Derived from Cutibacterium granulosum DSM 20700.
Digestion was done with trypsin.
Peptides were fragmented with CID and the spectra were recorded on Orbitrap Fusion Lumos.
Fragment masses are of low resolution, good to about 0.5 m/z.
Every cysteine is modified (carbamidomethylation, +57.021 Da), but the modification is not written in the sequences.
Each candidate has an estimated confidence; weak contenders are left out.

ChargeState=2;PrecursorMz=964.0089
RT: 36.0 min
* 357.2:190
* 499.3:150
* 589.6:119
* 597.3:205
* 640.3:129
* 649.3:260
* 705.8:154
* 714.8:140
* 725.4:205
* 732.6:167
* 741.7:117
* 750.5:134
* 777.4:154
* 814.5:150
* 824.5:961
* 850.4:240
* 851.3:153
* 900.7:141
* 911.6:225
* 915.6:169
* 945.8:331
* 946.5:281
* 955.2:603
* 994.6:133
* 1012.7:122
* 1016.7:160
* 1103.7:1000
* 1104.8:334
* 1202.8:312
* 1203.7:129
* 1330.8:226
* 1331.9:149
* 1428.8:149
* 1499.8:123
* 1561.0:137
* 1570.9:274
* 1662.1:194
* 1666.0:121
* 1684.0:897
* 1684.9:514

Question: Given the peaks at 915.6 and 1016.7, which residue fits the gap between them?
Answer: Peak-to-peak difference 101.1; matches threonine (T), residue mass 101.0.

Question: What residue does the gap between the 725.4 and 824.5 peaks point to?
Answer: For a gap of 99.1, the match is valine (V), with residue mass 99.1.

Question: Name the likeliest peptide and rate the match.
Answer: HGATTEQVSTTTTLAALPK, 99%

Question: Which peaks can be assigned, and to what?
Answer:
* 357.2 = y3
* 499.3 = y5
* 597.3 = b6
* 725.4 = b7
* 750.5 = b15²⁺
* 814.5 = y8
* 824.5 = b8
* 911.6 = b9
* 915.6 = y9
* 955.2 = parent-H2O²⁺
* 994.6 = b10-H2O
* 1012.7 = b10
* 1016.7 = y10
* 1103.7 = y11
* 1104.8 = y11 isotope
* 1202.8 = y12
* 1203.7 = y12 isotope
* 1330.8 = y13
* 1331.9 = y13 isotope
* 1428.8 = b14
* 1499.8 = b15
* 1561.0 = y15
* 1570.9 = b16
* 1662.1 = y16
* 1666.0 = b17-H2O
* 1684.0 = b17
* 1684.9 = b17 isotope